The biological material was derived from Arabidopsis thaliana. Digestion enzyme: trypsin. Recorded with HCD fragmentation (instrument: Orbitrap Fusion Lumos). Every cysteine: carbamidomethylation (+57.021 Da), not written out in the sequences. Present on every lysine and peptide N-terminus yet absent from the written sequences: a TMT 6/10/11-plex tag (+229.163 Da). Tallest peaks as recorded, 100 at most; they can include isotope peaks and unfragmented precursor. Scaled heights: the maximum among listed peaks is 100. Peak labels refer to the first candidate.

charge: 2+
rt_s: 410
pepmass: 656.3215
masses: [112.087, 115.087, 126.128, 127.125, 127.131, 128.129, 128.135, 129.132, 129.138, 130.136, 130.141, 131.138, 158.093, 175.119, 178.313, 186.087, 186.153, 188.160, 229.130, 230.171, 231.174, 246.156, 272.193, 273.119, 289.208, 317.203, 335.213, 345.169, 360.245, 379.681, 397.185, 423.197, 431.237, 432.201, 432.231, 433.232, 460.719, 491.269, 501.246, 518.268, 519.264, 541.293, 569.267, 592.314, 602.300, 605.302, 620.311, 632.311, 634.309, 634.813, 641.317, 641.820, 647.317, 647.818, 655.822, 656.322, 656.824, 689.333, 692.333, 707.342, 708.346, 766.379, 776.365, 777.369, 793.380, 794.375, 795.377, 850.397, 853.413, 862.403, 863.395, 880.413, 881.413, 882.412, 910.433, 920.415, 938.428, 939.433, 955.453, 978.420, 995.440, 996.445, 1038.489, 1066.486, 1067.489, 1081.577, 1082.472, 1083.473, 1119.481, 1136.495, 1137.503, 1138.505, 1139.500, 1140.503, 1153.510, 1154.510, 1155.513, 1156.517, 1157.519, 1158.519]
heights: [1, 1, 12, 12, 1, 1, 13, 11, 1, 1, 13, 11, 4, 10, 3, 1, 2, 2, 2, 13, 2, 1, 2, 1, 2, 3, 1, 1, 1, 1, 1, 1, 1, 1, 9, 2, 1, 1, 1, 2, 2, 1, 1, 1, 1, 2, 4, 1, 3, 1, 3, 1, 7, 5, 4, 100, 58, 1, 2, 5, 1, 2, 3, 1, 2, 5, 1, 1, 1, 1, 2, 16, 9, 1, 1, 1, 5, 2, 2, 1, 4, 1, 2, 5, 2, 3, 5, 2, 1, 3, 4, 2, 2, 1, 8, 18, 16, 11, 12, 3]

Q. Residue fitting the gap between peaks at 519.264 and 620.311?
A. The distance between the peaks is 101.047, which fits the residue mass of threonine (T), 101.048.

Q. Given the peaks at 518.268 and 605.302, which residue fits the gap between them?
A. Gap: 87.034 | Match: serine (S) | Residue mass: 87.032

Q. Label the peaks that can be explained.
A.
175.119 → y1
246.156 → y2
431.237 → y4
518.268 → y5
605.302 → y6
692.333 → y7
793.380 → y8
880.413 → y9
995.440 → y10
317.203 → b1
432.231 → b2
519.264 → b3
620.311 → b4
707.342 → b5
794.375 → b6
938.428 → b8
1066.486 → b9
158.093 → y1-NH3
229.130 → y2-NH3
862.403 → y9-H2O
432.201 → y9-NH3^2+
978.420 → y10-NH3
602.300 → b4-H2O
689.333 → b5-H2O
776.365 → b6-H2O
863.395 → b7-H2O
920.415 → b8-H2O
289.208 → a1
491.269 → a3
592.314 → a4
766.379 → a6
910.433 → a8
1038.489 → a9
647.317 → prec-H2O^2+
656.322 → prec^2+
186.087 → GQ internal
273.119 → SGQ internal
112.087 → imm. R-NH3
230.171 → intact tag
126.128 → tag reporter
127.125 → tag reporter
127.131 → tag reporter
128.129 → tag reporter
128.135 → tag reporter
129.132 → tag reporter
129.138 → tag reporter
130.136 → tag reporter
130.141 → tag reporter
131.138 → tag reporter
231.174 → intact tag M+1
433.232 → b2 M+1
647.818 → prec-H2O^2+ M+1
656.824 → prec^2+ M+1
708.346 → b5 M+1
777.369 → b6-H2O M+1
795.377 → b6 M+1
881.413 → y9 M+1
882.412 → y9 M+2
939.433 → b8 M+1
996.445 → y10 M+1
1067.489 → b9 M+1

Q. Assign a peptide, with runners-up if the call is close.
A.
- SDSTSSSGQAR	0.99

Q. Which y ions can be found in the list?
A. y1, y2, y4, y5, y6, y7, y8, y9 and y10.

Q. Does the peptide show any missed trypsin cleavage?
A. No site was missed.

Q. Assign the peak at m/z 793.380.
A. Peak m/z 793.380 -> y8: the last 8 residues (TSSSGQAR), charge 1+.